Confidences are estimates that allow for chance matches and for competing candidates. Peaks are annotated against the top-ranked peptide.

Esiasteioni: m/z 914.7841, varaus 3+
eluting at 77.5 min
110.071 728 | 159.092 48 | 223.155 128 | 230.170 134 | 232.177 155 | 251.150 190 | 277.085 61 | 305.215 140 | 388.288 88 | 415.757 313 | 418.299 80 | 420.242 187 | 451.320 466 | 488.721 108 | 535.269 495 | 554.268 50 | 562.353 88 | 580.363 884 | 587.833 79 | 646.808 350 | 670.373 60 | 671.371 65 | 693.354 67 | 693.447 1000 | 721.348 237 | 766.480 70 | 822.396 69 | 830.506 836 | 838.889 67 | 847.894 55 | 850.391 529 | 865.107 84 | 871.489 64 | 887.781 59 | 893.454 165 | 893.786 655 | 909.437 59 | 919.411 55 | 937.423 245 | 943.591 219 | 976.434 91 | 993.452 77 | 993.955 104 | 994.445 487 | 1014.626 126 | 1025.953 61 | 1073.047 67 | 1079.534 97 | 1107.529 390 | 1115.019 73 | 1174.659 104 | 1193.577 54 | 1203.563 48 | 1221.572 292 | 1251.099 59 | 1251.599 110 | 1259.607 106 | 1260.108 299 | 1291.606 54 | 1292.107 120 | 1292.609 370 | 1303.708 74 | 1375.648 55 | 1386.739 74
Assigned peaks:
- imm(H), 110.071
- imm(W), 159.092
- int LH-CO, 223.155
- int LH, 251.150
- int M[+15.9949]E, 277.085
- whole tag, 305.215
- y4++, 415.757
- b1+, 420.242
- y1+, 451.320
- b2+, 535.269
- y2-H2O+, 562.353
- y2+, 580.363
- y7++, 587.833
- a3+, 693.354
- y3+, 693.447
- b3+, 721.348
- a4+, 822.396
- y4+, 830.506
- b4+, 850.391
- precursor-CH4SO+++, 893.454
- b5-H2O+, 919.411
- b5+, 937.423
- y5+, 943.591
- b6-H2O+, 976.434
- b6+, 994.445
- y6+, 1014.626
- a7+, 1079.534
- b7+, 1107.529
- y7+, 1174.659
- a8+, 1193.577
- b8-H2O+, 1203.563
- b8+, 1221.572
- b9+, 1292.609
- y8+, 1303.708
- b10-CH4SO+, 1375.648
- y9-CH4SO+, 1386.739
Candidate sequences:
  [+304.2071]-DDWESGLNAM[+15.9949]EC[+57.0215]ALHLEK[+304.2071]: firm, 99%
Modifications: a TMTpro tag on the N-terminus, oxidation on M10, carbamidomethylation on C12 and a TMTpro tag on K18
Calculated monoisotopic mass: 2741.3286 Da
Mass error: +0.7 ppm
Share of listed intensity explained: 74%
Backbone bonds with an ion: 17 of 17
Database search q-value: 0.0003
Protein match: Ferritin heavy chain (Fth1, P09528)
Protein's organism: Mus musculus
Neutral mass: 2741.330 Da
Stretches of unproven order: none

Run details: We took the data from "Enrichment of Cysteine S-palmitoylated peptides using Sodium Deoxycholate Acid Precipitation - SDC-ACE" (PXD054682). The study covers Acyrthosiphon pisum and Mus musculus. Protease used: trypsin. Fragmentation mode: HCD.